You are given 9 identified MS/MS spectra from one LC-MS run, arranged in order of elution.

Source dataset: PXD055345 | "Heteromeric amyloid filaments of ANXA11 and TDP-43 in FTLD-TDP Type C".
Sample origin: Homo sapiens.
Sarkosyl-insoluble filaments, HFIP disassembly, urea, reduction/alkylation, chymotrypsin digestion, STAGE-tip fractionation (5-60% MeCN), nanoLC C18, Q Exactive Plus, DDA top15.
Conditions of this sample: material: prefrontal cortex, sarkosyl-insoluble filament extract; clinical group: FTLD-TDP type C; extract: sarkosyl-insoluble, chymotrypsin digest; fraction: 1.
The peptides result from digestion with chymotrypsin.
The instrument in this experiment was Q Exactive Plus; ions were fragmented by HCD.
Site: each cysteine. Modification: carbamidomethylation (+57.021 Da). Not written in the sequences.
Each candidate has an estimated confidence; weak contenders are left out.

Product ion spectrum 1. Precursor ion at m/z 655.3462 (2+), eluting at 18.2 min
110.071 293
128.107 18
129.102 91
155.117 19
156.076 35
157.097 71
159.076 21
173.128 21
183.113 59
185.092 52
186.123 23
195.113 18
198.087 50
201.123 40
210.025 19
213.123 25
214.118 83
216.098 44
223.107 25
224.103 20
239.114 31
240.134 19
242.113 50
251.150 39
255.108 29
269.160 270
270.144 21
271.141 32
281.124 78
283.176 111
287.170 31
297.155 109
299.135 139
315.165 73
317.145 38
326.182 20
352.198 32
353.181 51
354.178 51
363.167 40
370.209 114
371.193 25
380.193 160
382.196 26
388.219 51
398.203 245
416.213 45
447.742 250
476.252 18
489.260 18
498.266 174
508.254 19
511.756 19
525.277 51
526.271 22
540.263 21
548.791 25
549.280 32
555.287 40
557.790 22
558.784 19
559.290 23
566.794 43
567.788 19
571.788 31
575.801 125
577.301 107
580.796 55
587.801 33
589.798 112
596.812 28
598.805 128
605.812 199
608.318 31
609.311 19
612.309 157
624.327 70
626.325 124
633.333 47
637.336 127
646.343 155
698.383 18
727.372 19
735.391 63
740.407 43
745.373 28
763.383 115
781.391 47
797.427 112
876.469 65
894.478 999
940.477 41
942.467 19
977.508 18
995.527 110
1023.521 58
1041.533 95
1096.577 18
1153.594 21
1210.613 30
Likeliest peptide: VGGTTPGKGGQTHL
Probability correct: 0.99
Runners-up: none in contention
Taxon: Homo sapiens | Neutral mass: 1308.678 Da
Interpreted peaks: 269.160 y2, 370.209 y3, 498.266 y4, 555.287 y5, 612.309 y6, 740.407 y7, 797.427 y8, 894.478 y9, 447.742 y9(2+), 995.527 y10, 1096.577 y11, 548.791 y11(2+), 1153.594 y12, 577.301 y12(2+), 1210.613 y13, 605.812 y13(2+), 157.097 b2, 214.118 b3, 315.165 b4, 416.213 b5, 698.383 b8, 940.477 b11, 1041.533 b12, 589.798 b13(2+), 251.150 y2-H2O, 352.198 y3-H2O, 876.469 y9-H2O, 977.508 y10-H2O, 489.260 y10-H2O(2+), 596.812 y13-H2O(2+), 297.155 b4-H2O, 398.203 b5-H2O, 1023.521 b12-H2O, 580.796 b13-H2O(2+), 129.102 a2, 186.123 a3, 287.170 a4, 388.219 a5, 646.343 prec-H2O(2+), 159.076 internal GT, 198.087 internal GGT-H2O, 216.098 internal GGT, 239.114 internal TH, 283.176 internal PGK, 317.145 internal GGTT, 525.277 internal PGKGGQ, 110.071 imm. H

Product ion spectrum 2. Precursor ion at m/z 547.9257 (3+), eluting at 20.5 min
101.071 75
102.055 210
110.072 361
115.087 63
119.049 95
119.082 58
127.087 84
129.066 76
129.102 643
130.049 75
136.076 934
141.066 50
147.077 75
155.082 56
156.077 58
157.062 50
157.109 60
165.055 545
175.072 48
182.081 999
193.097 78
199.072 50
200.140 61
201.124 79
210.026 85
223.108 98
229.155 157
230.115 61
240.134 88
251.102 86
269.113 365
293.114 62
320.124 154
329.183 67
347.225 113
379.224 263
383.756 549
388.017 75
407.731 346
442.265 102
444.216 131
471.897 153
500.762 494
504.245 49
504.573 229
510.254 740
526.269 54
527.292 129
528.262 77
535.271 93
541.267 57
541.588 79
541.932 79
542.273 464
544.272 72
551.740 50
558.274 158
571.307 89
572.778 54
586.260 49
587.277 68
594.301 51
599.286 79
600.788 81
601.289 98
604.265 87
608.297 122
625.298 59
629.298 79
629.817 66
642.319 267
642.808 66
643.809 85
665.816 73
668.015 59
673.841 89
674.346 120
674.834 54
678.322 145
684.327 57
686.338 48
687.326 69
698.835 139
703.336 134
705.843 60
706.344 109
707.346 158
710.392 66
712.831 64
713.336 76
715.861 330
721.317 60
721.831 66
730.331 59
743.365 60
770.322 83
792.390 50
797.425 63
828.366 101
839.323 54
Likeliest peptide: KAEIEEKGSDGAASSY
Probability correct: 0.99
Runners-up: none in contention
Taxon: Homo sapiens | Neutral mass: 1640.755 Da
Interpreted peaks: 182.081 y1, 269.113 y2, 200.140 b2, 329.183 b3, 442.265 b4, 571.307 b5, 544.272 b10(2+), 572.778 b11(2+), 608.297 b12(2+), 643.809 b13(2+), 687.326 b14(2+), 251.102 y2-H2O, 535.271 b10-H2O(2+), 599.286 b12-H2O(2+), 678.322 b14-H2O(2+), 230.115 internal AAS, 102.055 imm. E, 136.076 imm. Y

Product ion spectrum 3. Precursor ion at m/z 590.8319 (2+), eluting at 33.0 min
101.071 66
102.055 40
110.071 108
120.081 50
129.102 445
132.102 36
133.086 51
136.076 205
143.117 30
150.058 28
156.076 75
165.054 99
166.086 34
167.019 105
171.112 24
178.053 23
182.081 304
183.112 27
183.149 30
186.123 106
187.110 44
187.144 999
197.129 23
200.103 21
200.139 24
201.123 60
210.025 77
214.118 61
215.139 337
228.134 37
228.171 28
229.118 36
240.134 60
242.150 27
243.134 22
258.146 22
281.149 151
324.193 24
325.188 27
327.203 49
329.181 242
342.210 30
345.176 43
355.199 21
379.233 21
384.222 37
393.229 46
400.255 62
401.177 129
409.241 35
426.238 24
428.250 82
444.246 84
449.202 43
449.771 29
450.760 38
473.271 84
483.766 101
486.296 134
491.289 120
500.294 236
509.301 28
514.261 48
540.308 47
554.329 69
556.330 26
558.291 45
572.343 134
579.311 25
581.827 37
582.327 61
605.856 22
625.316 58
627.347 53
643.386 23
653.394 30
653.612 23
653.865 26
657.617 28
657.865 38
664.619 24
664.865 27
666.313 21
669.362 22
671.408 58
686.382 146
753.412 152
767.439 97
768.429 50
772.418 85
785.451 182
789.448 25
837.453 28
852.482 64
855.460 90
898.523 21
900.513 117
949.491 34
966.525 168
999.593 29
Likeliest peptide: TLNVKSEKVY
Probability correct: 0.99
Runners-up: none in contention
Taxon: Homo sapiens | Neutral mass: 1179.649 Da
Interpreted peaks: 182.081 y1, 281.149 y2, 409.241 y3, 625.316 y5, 753.412 y6, 852.482 y7, 966.525 y8, 483.766 y8(2+), 540.308 y9(2+), 215.139 b2, 329.181 b3, 428.250 b4, 772.418 b7, 900.513 b8, 450.760 b8(2+), 500.294 b9(2+), 949.491 y8-NH3, 197.129 b2-H2O, 491.289 b9-H2O(2+), 187.144 a2, 400.255 a4, 581.827 prec-H2O(2+), 186.123 internal NV-CO, 200.139 internal LN-CO, 214.118 internal NV, 228.134 internal LN, 228.171 internal VK, 240.134 internal EK-H2O, 258.146 internal EK, 327.203 internal LNV, 342.210 internal NVK, 345.176 internal KSE, 444.246 internal VKSE, 473.271 internal KSEK, 102.055 imm. E, 136.076 imm. Y

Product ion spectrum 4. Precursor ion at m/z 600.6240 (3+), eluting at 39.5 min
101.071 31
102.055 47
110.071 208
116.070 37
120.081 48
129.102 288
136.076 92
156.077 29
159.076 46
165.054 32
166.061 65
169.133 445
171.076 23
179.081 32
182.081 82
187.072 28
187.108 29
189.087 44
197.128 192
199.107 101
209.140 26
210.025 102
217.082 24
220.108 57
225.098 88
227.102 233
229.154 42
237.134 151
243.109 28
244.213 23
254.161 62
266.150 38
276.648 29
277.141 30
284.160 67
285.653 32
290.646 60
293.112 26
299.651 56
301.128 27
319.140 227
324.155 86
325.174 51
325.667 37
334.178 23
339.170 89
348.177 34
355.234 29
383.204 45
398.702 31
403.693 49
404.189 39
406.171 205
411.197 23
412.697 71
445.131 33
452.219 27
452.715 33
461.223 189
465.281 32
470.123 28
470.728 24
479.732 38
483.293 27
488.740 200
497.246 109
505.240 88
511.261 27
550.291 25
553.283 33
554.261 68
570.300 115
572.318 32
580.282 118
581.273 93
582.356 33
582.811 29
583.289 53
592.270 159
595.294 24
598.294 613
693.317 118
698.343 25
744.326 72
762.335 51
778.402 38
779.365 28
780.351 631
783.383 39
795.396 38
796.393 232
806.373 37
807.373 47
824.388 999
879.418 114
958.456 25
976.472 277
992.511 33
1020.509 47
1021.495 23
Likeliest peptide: RPENTPEPVSTSVSHY
Probability correct: 0.99
Runners-up: none in contention
Taxon: Homo sapiens | Neutral mass: 1798.850 Da
Interpreted peaks: 182.081 y1, 319.140 y2, 406.171 y3, 505.240 y4, 592.270 y5, 693.317 y6, 780.351 y7, 879.418 y8, 976.472 y9, 488.740 y9(2+), 254.161 b2, 383.204 b3, 497.246 b4, 598.294 b5, 299.651 b5(2+), 348.177 b6(2+), 824.388 b7, 412.697 b7(2+), 461.223 b8(2+), 1020.509 b9, 301.128 y2-H2O, 762.335 y7-H2O, 958.456 y9-H2O, 479.732 y9-H2O(2+), 237.134 b2-NH3, 580.282 b5-H2O, 581.273 b5-NH3, 290.646 b5-H2O(2+), 339.170 b6-H2O(2+), 806.373 b7-H2O, 403.693 b7-H2O(2+), 452.219 b8-H2O(2+), 452.715 b8-NH3(2+), 570.300 a5, 796.393 a7, 992.511 a9, 169.133 internal PV-CO, 171.076 internal ST-H2O, 187.108 internal VS, 189.087 internal ST, 197.128 internal PV, 199.107 internal TP, 225.098 internal SH, 227.102 internal PE, 266.150 internal PVS-H2O, 284.160 internal PVS, 324.155 internal PEP, 411.197 internal SVSH, 102.055 imm. E, 110.071 imm. H, 136.076 imm. Y

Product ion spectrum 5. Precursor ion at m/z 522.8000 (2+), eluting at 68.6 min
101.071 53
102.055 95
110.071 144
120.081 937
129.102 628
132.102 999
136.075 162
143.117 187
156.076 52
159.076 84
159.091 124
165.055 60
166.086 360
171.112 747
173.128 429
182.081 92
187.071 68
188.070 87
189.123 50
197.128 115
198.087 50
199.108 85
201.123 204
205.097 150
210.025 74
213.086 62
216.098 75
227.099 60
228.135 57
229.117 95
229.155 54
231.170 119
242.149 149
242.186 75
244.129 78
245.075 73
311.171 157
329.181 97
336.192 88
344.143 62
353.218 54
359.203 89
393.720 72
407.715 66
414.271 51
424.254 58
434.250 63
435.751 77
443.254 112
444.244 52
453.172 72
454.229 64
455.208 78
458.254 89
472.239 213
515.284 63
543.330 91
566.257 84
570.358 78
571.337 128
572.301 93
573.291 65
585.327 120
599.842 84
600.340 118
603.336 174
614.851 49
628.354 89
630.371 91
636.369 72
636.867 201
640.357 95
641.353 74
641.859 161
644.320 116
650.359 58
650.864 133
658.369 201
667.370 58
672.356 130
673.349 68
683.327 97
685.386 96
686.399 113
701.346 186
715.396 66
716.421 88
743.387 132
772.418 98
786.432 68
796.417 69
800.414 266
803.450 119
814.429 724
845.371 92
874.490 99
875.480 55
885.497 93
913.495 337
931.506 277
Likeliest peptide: LGASLKDEVL
Probability correct: 0.99
Runners-up: none in contention
Taxon: Homo sapiens | Neutral mass: 1043.585 Da
Interpreted peaks: 132.102 y1, 231.170 y2, 603.336 y5, 716.421 y6, 803.450 y7, 874.490 y8, 931.506 y9, 171.112 b2, 242.149 b3, 329.181 b4, 570.358 b6, 685.386 b7, 814.429 b8, 407.715 b8(2+), 913.495 b9, 585.327 y5-H2O, 786.432 y7-NH3, 393.720 y7-NH3(2+), 311.171 b4-H2O, 424.254 b5-H2O, 667.370 b7-H2O, 796.417 b8-H2O, 143.117 a2, 885.497 a9, 198.087 internal GAS-H2O, 216.098 internal GAS, 344.143 internal DEV, 444.244 internal SLKD, 472.239 internal KDEV, 102.055 imm. E

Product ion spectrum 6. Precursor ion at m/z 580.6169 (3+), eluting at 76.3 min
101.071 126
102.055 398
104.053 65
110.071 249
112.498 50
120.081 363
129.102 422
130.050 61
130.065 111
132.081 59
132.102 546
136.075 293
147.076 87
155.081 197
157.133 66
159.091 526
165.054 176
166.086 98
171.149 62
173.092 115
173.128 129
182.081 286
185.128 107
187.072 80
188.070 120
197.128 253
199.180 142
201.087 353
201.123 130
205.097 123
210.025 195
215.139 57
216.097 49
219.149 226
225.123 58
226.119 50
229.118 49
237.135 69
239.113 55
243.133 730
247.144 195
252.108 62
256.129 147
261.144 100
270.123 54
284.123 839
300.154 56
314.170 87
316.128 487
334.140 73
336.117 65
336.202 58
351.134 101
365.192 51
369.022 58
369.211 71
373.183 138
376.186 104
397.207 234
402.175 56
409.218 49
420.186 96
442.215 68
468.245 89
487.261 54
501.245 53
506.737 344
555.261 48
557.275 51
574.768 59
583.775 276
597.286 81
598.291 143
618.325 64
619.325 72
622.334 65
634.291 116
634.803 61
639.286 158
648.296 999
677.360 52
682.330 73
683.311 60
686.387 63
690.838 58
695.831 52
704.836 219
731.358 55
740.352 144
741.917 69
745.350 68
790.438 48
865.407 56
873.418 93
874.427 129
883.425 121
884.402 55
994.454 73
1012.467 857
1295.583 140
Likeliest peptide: KGSDHSASLEPGELAEL
Probability correct: 0.99
Runners-up: none in contention
Taxon: Homo sapiens | Neutral mass: 1738.829 Da
Interpreted peaks: 132.102 y1, 261.144 y2, 683.311 b7, 883.425 b9, 442.215 b9(2+), 1012.467 b10, 506.737 b10(2+), 555.261 b11(2+), 583.775 b12(2+), 1295.583 b13, 648.296 b13(2+), 704.836 b14(2+), 740.352 b15(2+), 243.133 y2-H2O, 314.170 y3-H2O, 256.129 b3-NH3, 865.407 b9-H2O, 994.454 b10-H2O, 574.768 b12-H2O(2+), 639.286 b13-H2O(2+), 695.831 b14-H2O(2+), 284.123 internal EPG, 300.154 internal GEL, 397.207 internal LEPG, 468.245 internal PGELA, 597.286 internal PGELAE, 102.055 imm. E, 110.071 imm. H

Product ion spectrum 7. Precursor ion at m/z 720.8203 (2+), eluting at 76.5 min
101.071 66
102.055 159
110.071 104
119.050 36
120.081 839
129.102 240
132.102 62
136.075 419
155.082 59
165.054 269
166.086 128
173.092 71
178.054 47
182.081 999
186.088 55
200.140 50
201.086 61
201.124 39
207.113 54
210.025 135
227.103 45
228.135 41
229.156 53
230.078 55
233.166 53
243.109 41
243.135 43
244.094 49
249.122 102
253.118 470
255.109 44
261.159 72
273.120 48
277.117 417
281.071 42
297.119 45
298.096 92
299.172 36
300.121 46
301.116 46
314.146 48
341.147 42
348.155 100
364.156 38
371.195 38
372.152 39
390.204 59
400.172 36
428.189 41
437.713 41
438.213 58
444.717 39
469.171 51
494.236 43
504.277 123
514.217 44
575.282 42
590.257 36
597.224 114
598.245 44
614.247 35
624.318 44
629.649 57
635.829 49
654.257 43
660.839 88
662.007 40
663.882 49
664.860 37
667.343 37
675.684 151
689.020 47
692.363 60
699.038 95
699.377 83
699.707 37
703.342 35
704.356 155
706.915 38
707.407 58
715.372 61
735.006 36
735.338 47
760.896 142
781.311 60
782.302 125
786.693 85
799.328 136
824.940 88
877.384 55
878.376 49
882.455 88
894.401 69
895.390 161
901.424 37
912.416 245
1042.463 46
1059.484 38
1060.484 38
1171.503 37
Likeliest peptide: GDGAANQGQIFEAY
Probability correct: 0.99
Runners-up: none in contention
Taxon: Homo sapiens | Neutral mass: 1439.626 Da
Interpreted peaks: 182.081 y1, 253.118 y2, 230.078 b3, 301.116 b4, 372.152 b5, 614.247 b7, 799.328 b9, 912.416 b10, 1059.484 b11, 364.156 y3-H2O, 469.171 b6-NH3, 597.224 b7-NH3, 654.257 b8-NH3, 781.311 b9-H2O, 782.302 b9-NH3, 894.401 b10-H2O, 895.390 b10-NH3, 1042.463 b11-NH3, 1171.503 b12-NH3, 273.120 a4, 173.092 internal EA-CO, 186.088 internal AN, 201.086 internal EA, 233.166 internal IF-CO, 243.109 internal NQ, 244.094 internal DGA, 249.122 internal FE-CO, 261.159 internal IF, 277.117 internal FE, 299.172 internal GQI, 314.146 internal ANQ, 348.155 internal FEA, 390.204 internal IFE, 428.189 internal NQGQ, 101.071 imm. Q, 102.055 imm. E, 120.081 imm. F, 136.075 imm. Y, 1060.484 b11 isotope

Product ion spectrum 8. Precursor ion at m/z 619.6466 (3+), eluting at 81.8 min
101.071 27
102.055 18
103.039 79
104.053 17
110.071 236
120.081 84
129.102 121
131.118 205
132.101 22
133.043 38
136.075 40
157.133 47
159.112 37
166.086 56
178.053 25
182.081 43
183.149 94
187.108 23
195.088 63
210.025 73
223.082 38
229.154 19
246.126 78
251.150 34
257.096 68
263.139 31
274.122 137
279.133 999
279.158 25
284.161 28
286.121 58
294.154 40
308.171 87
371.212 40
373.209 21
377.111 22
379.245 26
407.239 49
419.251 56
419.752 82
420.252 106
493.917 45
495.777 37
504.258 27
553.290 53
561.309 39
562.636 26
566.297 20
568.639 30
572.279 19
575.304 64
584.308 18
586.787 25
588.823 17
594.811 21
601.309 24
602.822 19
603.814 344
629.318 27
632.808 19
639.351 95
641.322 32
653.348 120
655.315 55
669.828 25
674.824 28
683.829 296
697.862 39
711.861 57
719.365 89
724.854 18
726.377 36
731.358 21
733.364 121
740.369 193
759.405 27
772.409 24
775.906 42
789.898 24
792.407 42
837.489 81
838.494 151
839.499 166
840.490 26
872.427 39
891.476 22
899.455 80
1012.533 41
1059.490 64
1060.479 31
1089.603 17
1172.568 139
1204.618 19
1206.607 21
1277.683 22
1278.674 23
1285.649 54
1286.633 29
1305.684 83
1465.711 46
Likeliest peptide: ICTDVAARGIDIHGVPY
Probability correct: 0.99
Runners-up: none in contention
Taxon: Homo sapiens | Neutral mass: 1855.918 Da
Interpreted peaks: 182.081 y1, 279.133 y2, 572.279 y5, 792.407 y15(2+), 872.427 y16(2+), 274.122 b2, 1172.568 b11, 586.787 b11(2+), 1285.649 b12, 711.861 b13(2+), 740.369 b14(2+), 789.898 b15(2+), 733.364 y14-NH3(2+), 731.358 b14-H2O(2+), 246.126 a2, 294.154 internal HGV, 308.171 internal IHG, 377.111 internal CTD, 407.239 internal IHGV, 110.071 imm. H, 133.043 imm. C(cam), 136.075 imm. Y

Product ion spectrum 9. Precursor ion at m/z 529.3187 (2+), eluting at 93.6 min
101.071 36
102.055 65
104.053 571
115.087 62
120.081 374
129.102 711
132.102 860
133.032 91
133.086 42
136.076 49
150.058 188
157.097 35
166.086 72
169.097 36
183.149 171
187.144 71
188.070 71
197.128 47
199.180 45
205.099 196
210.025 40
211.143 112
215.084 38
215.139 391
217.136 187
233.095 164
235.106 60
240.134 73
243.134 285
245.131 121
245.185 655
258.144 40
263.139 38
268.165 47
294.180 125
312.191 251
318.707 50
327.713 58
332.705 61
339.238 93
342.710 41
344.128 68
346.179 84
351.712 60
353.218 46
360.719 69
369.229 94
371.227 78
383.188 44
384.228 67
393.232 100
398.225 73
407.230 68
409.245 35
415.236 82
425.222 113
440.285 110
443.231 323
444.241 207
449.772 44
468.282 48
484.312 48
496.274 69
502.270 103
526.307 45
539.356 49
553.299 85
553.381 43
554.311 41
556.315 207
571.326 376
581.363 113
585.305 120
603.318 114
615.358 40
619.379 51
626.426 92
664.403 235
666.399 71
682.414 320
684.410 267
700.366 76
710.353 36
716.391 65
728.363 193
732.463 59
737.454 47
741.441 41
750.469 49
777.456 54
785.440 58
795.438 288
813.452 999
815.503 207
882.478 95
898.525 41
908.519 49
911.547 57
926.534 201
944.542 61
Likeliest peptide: LEKPITMLL
Probability correct: 0.99
Runners-up: none in contention
Taxon: Homo sapiens | Neutral mass: 1056.623 Da
Interpreted peaks: 132.102 y1, 245.185 y2, 815.503 y7, 944.542 y8, 243.134 b2, 371.227 b3, 468.282 b4, 581.363 b5, 682.414 b6, 813.452 b7, 407.230 b7(2+), 926.534 b8, 353.218 b3-H2O, 664.403 b6-H2O, 332.705 b6-H2O(2+), 795.438 b7-H2O, 398.225 b7-H2O(2+), 908.519 b8-H2O, 215.139 a2, 440.285 a4, 183.149 internal PI-CO, 205.099 internal TM-CO, 211.143 internal PI, 215.084 internal TM-H2O, 217.136 internal ML-CO, 233.095 internal TM, 240.134 internal EK-H2O, 245.131 internal ML, 258.144 internal EK, 294.180 internal PIT-H2O, 312.191 internal PIT, 339.238 internal KPI, 346.179 internal ITM, 443.231 internal PITM, 556.315 internal PITML, 102.055 imm. E, 104.053 imm. M